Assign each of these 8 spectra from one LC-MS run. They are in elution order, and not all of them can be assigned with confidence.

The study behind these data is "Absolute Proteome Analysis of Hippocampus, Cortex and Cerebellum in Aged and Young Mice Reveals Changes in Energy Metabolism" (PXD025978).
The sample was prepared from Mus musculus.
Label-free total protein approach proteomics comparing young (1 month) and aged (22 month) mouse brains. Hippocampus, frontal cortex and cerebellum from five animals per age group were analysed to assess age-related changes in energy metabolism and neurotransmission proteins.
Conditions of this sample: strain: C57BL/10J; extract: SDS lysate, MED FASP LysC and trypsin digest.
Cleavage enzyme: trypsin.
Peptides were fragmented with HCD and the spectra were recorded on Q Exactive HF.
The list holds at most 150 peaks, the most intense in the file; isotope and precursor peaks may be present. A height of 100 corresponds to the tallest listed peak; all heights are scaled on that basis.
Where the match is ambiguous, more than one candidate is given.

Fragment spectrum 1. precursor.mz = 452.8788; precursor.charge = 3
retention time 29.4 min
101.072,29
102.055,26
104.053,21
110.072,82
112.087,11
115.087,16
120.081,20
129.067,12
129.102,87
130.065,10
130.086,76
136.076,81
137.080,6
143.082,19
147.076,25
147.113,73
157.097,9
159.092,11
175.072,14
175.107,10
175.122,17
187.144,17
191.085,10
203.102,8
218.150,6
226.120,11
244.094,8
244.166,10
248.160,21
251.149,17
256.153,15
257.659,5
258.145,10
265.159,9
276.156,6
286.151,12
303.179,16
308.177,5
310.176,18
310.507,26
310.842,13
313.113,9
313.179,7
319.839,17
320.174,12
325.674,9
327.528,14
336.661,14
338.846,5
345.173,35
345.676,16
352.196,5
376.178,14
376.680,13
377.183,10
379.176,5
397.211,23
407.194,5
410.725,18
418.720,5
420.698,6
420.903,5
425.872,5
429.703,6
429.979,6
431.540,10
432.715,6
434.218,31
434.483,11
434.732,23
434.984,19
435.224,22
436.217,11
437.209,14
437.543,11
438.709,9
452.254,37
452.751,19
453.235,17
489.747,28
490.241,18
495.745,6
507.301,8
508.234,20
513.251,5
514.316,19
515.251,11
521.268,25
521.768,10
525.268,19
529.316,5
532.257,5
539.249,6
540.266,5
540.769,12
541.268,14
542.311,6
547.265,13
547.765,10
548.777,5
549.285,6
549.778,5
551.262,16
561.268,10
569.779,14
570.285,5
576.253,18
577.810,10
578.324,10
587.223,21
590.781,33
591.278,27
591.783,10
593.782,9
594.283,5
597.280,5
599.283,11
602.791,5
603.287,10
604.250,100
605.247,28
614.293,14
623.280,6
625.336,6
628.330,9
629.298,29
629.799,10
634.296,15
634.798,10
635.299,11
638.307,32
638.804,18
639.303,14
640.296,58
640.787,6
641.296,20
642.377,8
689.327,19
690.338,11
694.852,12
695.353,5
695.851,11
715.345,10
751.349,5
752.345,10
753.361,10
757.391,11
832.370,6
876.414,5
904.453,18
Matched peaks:
- 101.07: Q immonium
- 104.05: M immonium
- 112.09: R-NH3 immonium
- 129.10: y1-H2O
- 130.09: y1-NH3
- 136.08: Y immonium
- 137.08: Y immonium iso1
- 147.08: y2-NH3(2+)
- 147.11: y1
- 191.09: a2
- 310.18: y2
- 397.21: y3
- 525.27: y4
- 561.27: y9-NH3(2+)
- 569.78: y9(2+)
- 570.29: y9(2+) iso1
- 576.25: a5
- 587.22: b5-NH3
- 604.25: b5
- 640.30: y5
- 641.30: y5 iso1
- 832.37: b7
Peptide call: SMRNN[Deamidated]IDQSYK (prob. 50%); SMRN[Deamidated]NIDQSYK (prob. 45%)
The doubt is over which residue is modified.

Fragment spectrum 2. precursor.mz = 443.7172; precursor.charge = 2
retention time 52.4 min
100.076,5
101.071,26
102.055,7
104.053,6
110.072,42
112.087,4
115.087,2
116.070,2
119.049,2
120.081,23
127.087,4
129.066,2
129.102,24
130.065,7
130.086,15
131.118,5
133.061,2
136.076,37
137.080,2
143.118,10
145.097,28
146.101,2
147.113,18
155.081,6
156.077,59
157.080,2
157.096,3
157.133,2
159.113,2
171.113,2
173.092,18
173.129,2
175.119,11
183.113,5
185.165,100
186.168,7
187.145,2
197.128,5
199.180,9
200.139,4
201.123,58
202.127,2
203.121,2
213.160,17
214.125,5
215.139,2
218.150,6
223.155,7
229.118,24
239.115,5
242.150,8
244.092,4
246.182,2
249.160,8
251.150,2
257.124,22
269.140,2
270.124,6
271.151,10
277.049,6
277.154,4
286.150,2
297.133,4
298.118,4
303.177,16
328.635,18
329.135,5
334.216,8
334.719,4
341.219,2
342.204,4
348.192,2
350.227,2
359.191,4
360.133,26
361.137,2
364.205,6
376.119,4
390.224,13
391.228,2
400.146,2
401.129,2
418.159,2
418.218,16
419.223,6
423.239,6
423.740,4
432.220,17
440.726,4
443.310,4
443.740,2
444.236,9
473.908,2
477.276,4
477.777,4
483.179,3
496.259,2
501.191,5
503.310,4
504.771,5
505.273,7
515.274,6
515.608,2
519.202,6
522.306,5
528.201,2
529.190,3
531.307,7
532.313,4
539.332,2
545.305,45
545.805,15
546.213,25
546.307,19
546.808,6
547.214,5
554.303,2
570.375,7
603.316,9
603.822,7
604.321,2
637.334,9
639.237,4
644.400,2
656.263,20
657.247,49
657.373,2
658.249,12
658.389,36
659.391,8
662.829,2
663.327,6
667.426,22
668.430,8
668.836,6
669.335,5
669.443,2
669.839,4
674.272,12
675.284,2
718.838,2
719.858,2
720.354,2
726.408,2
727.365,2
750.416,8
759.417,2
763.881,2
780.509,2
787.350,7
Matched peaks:
- 101.07: Q immonium
- 110.07: H immonium
- 156.08: y1
- 157.08: y1 iso1
- 185.17: a2
- 186.17: a2 iso1
- 213.16: b2
- 239.12: y2-H2O
- 257.12: y2
- 328.64: y5-H2O(2+)
- 329.14: y5-H2O(2+) iso1
- 341.22: b3
- 360.13: y3
- 361.14: y3 iso1
- 519.20: internal-QWCT
- 528.20: y4-H2O
- 546.21: y4
- 547.21: y4 iso1
- 656.26: y5-H2O
- 657.25: y5-NH3
- 658.25: y5-NH3 iso1
- 674.27: y5
- 787.35: y6
Peptide call: VIQWCTH (prob. 99%)
Bond coverage: 6 of 6 | Residues whose order the peaks leave open: none

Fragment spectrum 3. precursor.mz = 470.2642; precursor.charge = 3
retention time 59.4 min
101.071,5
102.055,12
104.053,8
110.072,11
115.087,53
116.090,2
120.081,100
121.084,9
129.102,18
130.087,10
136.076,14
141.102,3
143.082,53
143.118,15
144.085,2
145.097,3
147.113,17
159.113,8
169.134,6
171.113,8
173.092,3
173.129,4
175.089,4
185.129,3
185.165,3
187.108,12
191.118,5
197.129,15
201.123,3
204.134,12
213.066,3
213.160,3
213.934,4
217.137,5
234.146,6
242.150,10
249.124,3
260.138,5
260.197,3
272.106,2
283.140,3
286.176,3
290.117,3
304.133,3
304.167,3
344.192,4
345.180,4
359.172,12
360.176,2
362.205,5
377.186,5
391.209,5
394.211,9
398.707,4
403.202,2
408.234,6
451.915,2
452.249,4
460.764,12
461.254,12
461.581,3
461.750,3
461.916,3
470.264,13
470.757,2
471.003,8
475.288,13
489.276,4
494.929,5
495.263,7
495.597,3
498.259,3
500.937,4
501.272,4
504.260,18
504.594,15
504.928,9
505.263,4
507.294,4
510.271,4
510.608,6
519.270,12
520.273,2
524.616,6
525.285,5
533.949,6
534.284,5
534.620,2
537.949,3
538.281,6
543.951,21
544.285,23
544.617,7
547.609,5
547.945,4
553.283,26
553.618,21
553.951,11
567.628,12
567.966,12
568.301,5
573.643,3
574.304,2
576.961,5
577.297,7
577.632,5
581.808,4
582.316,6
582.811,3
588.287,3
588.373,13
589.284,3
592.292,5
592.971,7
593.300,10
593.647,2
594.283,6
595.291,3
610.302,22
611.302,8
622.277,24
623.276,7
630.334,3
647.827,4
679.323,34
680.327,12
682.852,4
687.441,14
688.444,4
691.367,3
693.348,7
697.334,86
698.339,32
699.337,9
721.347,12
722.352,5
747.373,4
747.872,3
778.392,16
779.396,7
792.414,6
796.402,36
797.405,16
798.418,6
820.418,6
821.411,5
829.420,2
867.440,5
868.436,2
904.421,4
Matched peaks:
- 101.07: Q immonium
- 129.10: y1-H2O
- 130.09: y1-NH3
- 136.08: Y immonium
- 147.11: y1
- 173.09: y3-NH3(2+)
- 234.15: y2
- 260.14: b4(2+)
- 286.18: y5-NH3(2+)
- 344.19: y3-H2O
- 345.18: y3-NH3
- 362.21: y3
- 391.21: b3
- 475.29: y4
- 519.27: b4
- 520.27: b4 iso1
- 582.32: y10-NH3(2+)
- 588.37: y5
- 594.28: a5
- 595.29: a5 iso1
- 622.28: b5
- 623.28: b5 iso1
- 687.44: y6
- 688.44: y6 iso1
- 693.35: a6
- 721.35: b6
- 722.35: b6 iso1
- 820.42: b7
Peptide call: RAYQCVVLLQSK as its M+1 isotope (prob. 99%)
Bond coverage: 9 of 11 | Residues whose order the peaks leave open: R1-Y3

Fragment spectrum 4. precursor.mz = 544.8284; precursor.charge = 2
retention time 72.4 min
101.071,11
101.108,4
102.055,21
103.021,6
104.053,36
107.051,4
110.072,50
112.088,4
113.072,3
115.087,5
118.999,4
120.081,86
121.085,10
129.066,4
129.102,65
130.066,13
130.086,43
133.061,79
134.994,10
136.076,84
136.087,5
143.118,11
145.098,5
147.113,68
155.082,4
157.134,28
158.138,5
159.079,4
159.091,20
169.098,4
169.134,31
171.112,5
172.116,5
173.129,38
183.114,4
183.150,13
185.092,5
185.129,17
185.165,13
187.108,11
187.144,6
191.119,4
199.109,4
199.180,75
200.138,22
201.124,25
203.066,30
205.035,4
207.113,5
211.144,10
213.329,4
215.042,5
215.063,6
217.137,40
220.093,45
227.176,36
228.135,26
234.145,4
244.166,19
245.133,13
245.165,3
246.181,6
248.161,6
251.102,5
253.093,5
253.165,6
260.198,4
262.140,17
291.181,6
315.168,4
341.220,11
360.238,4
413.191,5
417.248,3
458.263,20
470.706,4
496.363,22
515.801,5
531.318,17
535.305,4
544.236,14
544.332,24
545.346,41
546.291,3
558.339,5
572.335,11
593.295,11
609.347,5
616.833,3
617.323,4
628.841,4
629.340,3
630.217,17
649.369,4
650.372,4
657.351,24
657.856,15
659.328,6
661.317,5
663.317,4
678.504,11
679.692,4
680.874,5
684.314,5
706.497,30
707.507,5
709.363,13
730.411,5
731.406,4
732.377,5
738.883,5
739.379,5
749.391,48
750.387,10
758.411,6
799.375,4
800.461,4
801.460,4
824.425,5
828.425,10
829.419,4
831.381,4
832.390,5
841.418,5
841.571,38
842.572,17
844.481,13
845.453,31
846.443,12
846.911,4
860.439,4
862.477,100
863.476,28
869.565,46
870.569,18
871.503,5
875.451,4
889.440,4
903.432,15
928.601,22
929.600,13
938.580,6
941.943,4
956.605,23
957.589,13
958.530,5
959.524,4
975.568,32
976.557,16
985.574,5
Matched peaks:
- 112.09: R-NH3 immonium
- 133.06: y1
- 136.08: Y immonium
- 199.18: a2
- 203.07: y2-NH3
- 220.09: y2
- 227.18: b2
- 496.36: b4
- 593.30: y5
- 678.50: a6
- 706.50: b6
- 707.51: b6 iso1
- 732.38: y6-NH3
- 749.39: y6
- 841.57: a7
- 842.57: a7 iso1
- 844.48: y7-H2O
- 845.45: y7-NH3
- 862.48: y7
- 863.48: y7 iso1
- 869.57: b7
- 870.57: b7 iso1
- 928.60: a8
- 929.60: a8 iso1
- 938.58: b8-H2O
- 956.61: b8
- 958.53: y8-NH3
- 959.52: y8-NH3 iso1
- 975.57: y8
Peptide call: ILIRPLYSN (prob. 99%)
Bond coverage: 7 of 8 | Residues whose order the peaks leave open: P5-L6

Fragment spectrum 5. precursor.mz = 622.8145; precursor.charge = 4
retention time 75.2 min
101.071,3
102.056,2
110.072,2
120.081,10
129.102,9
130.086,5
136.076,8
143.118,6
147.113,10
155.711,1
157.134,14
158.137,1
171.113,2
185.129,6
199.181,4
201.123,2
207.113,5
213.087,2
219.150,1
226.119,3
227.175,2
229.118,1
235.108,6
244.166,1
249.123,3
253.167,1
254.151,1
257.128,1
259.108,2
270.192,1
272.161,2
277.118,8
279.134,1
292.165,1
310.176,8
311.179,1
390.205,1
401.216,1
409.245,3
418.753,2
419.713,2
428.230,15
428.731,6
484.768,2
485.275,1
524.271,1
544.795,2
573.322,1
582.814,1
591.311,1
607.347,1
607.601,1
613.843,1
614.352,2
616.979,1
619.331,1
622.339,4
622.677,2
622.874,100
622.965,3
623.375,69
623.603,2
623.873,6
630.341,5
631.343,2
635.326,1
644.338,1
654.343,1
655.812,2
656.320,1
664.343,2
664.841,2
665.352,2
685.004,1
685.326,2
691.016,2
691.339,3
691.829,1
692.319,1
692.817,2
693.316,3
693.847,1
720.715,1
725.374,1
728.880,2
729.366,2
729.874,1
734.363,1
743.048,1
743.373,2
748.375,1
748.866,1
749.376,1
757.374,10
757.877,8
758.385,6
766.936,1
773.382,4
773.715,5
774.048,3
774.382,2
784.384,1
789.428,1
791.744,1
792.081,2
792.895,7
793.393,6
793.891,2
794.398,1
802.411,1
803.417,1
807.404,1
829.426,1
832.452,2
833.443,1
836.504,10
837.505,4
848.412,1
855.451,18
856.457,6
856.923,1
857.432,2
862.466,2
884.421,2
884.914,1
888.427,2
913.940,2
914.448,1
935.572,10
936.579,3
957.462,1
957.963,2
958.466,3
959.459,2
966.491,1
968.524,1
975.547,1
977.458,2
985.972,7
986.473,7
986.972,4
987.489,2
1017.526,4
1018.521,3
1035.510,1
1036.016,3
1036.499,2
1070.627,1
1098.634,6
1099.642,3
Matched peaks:
- 101.07: Q immonium
- 102.06: E immonium
- 120.08: F immonium
- 129.10: y1-H2O
- 130.09: y1-NH3
- 136.08: Y immonium
- 147.11: y1
- 157.13: a2
- 158.14: a2 iso1
- 185.13: b2
- 207.11: y6(3+)
- 244.17: a3
- 254.15: b3-H2O
- 272.16: b3
- 390.21: internal-IFE
- 401.22: b4-H2O
- 582.81: y10(2+)
- 644.34: b7-H2O
- 664.34: y11(2+)
- 664.84: y11(2+) iso1
- 748.38: y13-H2O(2+)
- 748.87: y13-NH3(2+)
- 757.37: y13(2+)
- 757.88: y13(2+) iso1
- 784.38: y14-NH3(2+)
- 792.90: y14(2+)
- 793.39: y14(2+) iso1
- 793.89: y14(2+) iso2
- 794.40: y14(2+) iso3
- 848.41: y15-NH3(2+)
- 856.92: y15(2+)
- 857.43: y15(2+) iso1
- 913.94: y16(2+)
- 914.45: y16(2+) iso1
- 957.46: y17(2+)
- 957.96: y17(2+) iso1
- 958.47: b10-NH3
- 977.46: y18-NH3(2+)
- 985.97: y18(2+)
- 986.47: y18(2+) iso1
- 986.97: y18(2+) iso2
- 1035.51: y19(2+)
- 1036.02: y19(2+) iso1
Peptide call: AISFVGSNQAGEYIFERGSRN[Deamidated]GK (prob. 75%)

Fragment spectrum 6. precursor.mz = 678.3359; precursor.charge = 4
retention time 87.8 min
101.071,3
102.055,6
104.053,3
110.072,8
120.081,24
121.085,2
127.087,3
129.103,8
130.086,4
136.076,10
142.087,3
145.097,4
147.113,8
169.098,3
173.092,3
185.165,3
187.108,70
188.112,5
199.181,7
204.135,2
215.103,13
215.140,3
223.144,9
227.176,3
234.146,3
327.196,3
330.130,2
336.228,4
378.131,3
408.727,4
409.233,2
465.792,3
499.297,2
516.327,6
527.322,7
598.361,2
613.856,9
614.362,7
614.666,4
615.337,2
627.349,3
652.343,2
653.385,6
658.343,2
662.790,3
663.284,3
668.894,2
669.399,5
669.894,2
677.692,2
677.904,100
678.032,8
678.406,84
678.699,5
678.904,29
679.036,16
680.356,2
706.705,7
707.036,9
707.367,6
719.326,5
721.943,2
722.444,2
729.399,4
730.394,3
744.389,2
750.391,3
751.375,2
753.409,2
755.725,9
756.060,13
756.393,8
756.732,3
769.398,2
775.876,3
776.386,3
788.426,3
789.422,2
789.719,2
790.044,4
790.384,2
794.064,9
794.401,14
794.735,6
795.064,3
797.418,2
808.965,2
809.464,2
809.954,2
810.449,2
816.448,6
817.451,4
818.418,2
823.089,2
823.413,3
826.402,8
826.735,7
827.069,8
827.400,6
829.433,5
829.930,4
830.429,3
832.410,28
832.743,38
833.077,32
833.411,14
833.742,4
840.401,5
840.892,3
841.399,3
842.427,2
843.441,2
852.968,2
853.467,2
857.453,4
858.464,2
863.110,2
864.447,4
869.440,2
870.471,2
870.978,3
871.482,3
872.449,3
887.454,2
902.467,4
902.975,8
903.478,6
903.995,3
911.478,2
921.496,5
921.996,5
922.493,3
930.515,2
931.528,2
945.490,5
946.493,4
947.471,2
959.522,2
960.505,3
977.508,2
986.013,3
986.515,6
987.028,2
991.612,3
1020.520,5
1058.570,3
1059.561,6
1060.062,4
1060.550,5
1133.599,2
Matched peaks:
- 102.06: E immonium
- 110.07: H immonium
- 120.08: F immonium
- 121.09: F immonium iso1
- 129.10: y1-H2O
- 130.09: y1-NH3
- 136.08: Y immonium
- 147.11: y1
- 187.11: a2
- 188.11: a2 iso1
- 199.18: internal-LL-CO
- 215.10: b2
- 227.18: internal-LL
- 327.20: y5(2+)
- 330.13: b3
- 378.13: internal-DDF
- 408.73: y6(2+)
- 409.23: y6(2+) iso1
- 499.30: y4-NH3
- 516.33: y4
- 614.67: y14(3+)
- 653.39: y5
- 706.71: y16(3+)
- 707.04: y16(3+) iso1
- 707.37: y16(3+) iso2
- 755.73: y17(3+)
- 756.06: y17(3+) iso1
- 756.39: y17(3+) iso2
- 756.73: y17(3+) iso3
- 794.06: y18(3+)
- 794.40: y18(3+) iso1
- 794.74: y18(3+) iso2
- 795.06: y18(3+) iso3
- 816.45: y6
- 817.45: y6 iso1
- 832.41: y19(3+)
- 832.74: y19(3+) iso1
- 833.08: y19(3+) iso2
- 833.41: y19(3+) iso3
- 852.97: y13(2+)
- 853.47: y13(2+) iso1
- 921.50: y14(2+)
- 922.00: y14(2+) iso1
- 922.49: y14(2+) iso2
- 945.49: y7
- 946.49: y7 iso1
- 977.51: y15-NH3(2+)
- 986.01: y15(2+)
- 986.52: y15(2+) iso1
- 1058.57: y8
- 1059.56: y16(2+)
- 1060.06: y16(2+) iso1
Peptide call: DVDDFFEHERTFLLEYHNRVK as its M+1 isotope (prob. 99%)
Bond coverage: 13 of 20 | Residues whose order the peaks leave open: D1-V2, E9-L13, N18-V20

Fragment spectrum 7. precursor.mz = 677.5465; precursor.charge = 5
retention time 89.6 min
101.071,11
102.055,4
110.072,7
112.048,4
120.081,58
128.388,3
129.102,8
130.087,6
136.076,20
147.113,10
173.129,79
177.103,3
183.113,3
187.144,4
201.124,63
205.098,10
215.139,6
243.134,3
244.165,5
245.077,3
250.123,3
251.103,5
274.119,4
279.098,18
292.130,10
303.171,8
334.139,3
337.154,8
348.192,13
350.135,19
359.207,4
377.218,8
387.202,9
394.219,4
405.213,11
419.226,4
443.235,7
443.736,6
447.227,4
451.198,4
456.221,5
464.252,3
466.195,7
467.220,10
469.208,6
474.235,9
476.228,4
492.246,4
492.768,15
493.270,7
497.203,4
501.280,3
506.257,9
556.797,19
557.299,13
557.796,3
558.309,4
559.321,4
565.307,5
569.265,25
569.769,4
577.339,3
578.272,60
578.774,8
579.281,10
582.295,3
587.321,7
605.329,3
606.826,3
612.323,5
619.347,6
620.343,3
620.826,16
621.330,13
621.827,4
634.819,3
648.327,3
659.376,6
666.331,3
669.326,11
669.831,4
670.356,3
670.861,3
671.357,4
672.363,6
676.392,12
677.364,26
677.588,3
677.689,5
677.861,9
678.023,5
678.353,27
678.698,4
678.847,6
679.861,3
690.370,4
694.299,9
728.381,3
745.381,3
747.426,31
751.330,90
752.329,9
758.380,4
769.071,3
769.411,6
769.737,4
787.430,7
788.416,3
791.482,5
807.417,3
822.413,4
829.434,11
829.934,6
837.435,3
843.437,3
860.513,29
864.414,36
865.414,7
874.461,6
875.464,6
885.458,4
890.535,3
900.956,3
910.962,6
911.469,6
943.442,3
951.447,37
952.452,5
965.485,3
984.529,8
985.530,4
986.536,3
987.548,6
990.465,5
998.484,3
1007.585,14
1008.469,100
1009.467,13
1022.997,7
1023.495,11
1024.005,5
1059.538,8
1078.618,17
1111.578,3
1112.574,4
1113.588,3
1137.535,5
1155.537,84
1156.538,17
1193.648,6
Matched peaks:
- 101.07: Q immonium
- 102.06: E immonium
- 110.07: H immonium
- 129.10: y1-H2O
- 130.09: y1-NH3
- 136.08: Y immonium
- 147.11: y1
- 394.22: y8(2+)
- 419.23: y4
- 443.24: b7(2+)
- 443.74: b7(2+) iso1
- 492.77: b8(2+)
- 493.27: b8(2+) iso1
- 506.26: y5
- 556.80: b9(2+)
- 557.30: b9(2+) iso1
- 557.80: b9(2+) iso2
- 619.35: y6
- 620.83: b10(2+)
- 621.33: b10(2+) iso1
- 621.83: b10(2+) iso2
- 670.36: b11(2+)
- 670.86: b11(2+) iso1
- 671.36: b11(2+) iso2
- 672.36: y7-H2O
- 690.37: y7
- 769.41: y8-H2O
- 787.43: y8
- 843.44: y16(2+)
- 874.46: y9
- 875.46: y9 iso1
- 885.46: b7
- 900.96: y17(2+)
- 965.49: y18(2+)
- 984.53: b8
- 985.53: b8 iso1
- 986.54: b8 iso2
- 987.55: y10
- 990.47: b17-H2O(2+)
- 1023.00: y19(2+)
- 1023.50: y19(2+) iso1
- 1024.01: y19(2+) iso2
- 1112.57: b9
Peptide call: HYRSVELVQQVDEDDAIYHVISPALSGNTK (prob. 98%)
Bond coverage: 16 of 29 | Residues whose order the peaks leave open: H1-L7, D15-V20, G27-T29

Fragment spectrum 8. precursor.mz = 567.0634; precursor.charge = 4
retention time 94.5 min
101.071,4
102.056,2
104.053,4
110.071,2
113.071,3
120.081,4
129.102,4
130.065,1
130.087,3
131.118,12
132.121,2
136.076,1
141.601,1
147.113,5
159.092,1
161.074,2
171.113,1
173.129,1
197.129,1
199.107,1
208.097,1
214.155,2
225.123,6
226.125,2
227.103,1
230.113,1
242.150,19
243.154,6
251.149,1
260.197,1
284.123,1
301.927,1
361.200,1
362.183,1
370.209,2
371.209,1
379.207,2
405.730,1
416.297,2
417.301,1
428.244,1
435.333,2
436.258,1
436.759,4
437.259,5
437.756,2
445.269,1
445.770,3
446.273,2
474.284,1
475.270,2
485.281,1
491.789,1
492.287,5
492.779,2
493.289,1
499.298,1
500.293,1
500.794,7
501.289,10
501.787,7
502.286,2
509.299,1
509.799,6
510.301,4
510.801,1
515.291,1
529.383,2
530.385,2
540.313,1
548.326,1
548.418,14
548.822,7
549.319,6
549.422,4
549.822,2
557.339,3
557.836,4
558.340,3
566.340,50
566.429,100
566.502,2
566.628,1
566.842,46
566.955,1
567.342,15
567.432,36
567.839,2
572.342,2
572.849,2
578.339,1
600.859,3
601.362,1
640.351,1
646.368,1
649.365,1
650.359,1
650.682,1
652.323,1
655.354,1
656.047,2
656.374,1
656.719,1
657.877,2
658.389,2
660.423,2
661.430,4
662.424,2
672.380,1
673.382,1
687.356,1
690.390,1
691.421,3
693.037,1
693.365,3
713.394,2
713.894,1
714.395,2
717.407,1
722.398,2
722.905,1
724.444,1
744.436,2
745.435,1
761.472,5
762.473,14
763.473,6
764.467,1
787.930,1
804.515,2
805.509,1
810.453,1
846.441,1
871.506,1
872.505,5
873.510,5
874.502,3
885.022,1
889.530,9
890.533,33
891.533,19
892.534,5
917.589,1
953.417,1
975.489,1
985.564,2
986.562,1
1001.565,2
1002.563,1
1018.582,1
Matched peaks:
- 101.07: a1
- 102.06: E immonium
- 104.05: M immonium
- 110.07: H immonium
- 120.08: F immonium
- 129.10: y1-H2O
- 130.09: y1-NH3
- 147.11: y1
- 214.16: a2
- 225.12: b2-NH3
- 226.13: b2-NH3 iso1
- 242.15: b2
- 243.15: b2 iso1
- 284.12: internal-GPE
- 361.20: b3-H2O
- 362.18: b3-NH3
- 379.21: b3
- 474.28: b4-H2O
- 492.29: b4
- 493.29: b4 iso1
- 572.34: y9(2+)
- 572.85: y9(2+) iso1
- 578.34: y4
- 600.86: y10(2+)
- 601.36: y10(2+) iso1
- 649.37: y11-NH3(2+)
- 657.88: y11(2+)
- 672.38: b6-H2O
- 673.38: b6-H2O iso1
- 690.39: b6
- 691.42: y5
- 713.39: y12-H2O(2+)
- 713.89: y12-H2O(2+) iso1
- 714.40: y12-H2O(2+) iso2
- 722.40: y12(2+)
- 722.91: y12(2+) iso1
- 917.59: y7
Peptide call: QLHIPTMENGPELILRFQK as its M+1 isotope (prob. 99%)
Bond coverage: 12 of 18 | Residues whose order the peaks leave open: Q1-L2, P5-T6, P11-E12, R16-Q18